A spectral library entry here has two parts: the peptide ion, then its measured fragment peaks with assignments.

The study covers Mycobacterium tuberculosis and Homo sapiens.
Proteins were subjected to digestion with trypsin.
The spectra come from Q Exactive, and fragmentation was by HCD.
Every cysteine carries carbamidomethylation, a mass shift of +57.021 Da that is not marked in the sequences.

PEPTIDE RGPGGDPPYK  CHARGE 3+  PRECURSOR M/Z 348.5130
101.071 12
104.070 6
110.071 25
112.087 24 imm(R-NH3)
115.062 10
115.086 18
116.070 21
120.081 100
125.621 6
125.631 9
125.646 6
127.086 9
129.102 75 y1-H2O
130.086 28 y1-NH3
130.158 12
132.088 94
133.043 8
136.075 73 imm(Y)
140.082 6
143.117 27
144.088 53
145.072 9
147.112 36 y1
149.022 7
155.081 7
158.092 19
169.108 7
171.113 6
173.127 7
175.118 94
176.106 6
186.037 6
187.094 6
188.077 6
191.117 32
204.119 38 y3^2
214.129 11 b2
216.120 24
224.027 6
233.128 23
252.643 7 y4^2
261.123 7
272.169 6
274.186 49
276.152 21
292.638 8
310.174 27 y2
313.612 6
315.201 6
335.148 12
343.208 7
368.204 24 b4
376.191 30
397.231 12 a5
407.224 23 y3
421.257 35
425.223 34 b5
468.267 19
502.527 11
504.280 27 y4
527.292 22
540.249 22 b6
563.325 10
595.290 6
Confidence in the match: confident

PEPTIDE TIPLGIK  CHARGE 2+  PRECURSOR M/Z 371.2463
101.071 14
120.081 2
124.112 1
126.128 1
129.054 1
129.102 12 y1-H2O
130.086 8 y1-NH3
133.086 5
136.075 1
142.122 9
143.117 24 internal LG-CO
147.065 1
147.112 17 y1
157.133 2
167.055 1
169.133 2
171.112 6 internal LG
175.118 2
177.112 1
183.149 15 internal IP-CO
185.128 1
187.144 100 a2
187.179 1
191.631 9
197.128 1 b2-H2O
200.139 1
205.629 2
211.144 11 internal IP
215.138 6 b2
218.149 5
240.157 2
242.149 5
248.069 2
260.196 4 y2
264.180 6 y5^2
268.165 32 internal PLG
268.977 3
283.187 2
284.195 1 a3
285.009 19
299.061 3
303.019 8
313.197 4
317.217 17 y3
327.238 2
353.254 17
355.069 6
373.077 1
381.249 8 internal IPLG
388.255 3
399.258 2
410.249 2
430.301 10 y4
440.285 2
501.340 2
507.259 2
509.343 1
527.354 33 y5
572.375 5
Confidence in the match: confident

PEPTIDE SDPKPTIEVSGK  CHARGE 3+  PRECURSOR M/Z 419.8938
101.071 16
102.055 7 imm(E)
110.071 8
112.087 7
115.050 22
115.086 6
116.070 8
120.081 43
129.102 100 y1-H2O
130.086 20 y1-NH3
131.081 11
132.088 7
136.075 21
143.117 10
144.065 10
147.112 28 y1
157.060 45
158.092 10
171.112 6
173.128 51
175.071 20 a2
175.118 67
177.102 11
183.112 9
187.107 6 y2-NH3
187.144 52
189.087 8
199.107 10
201.126 9
203.066 14 b2
204.135 11 y2
215.138 7
216.119 6
216.158 8
226.154 17
237.122 7
248.159 9
255.144 7
269.123 6
291.165 22 y3
294.180 8
304.161 6
348.189 5
355.197 5
384.184 6
390.235 12 y4
401.214 26
441.234 11
473.252 10
493.263 6
501.262 5 y5-H2O
519.274 10 y5
520.773 5
521.779 12
522.281 16
536.222 5
632.359 6 y6
635.292 6
640.329 26
715.329 7
726.312 6
743.326 10
830.461 25 y8
945.496 9
Confidence in the match: confident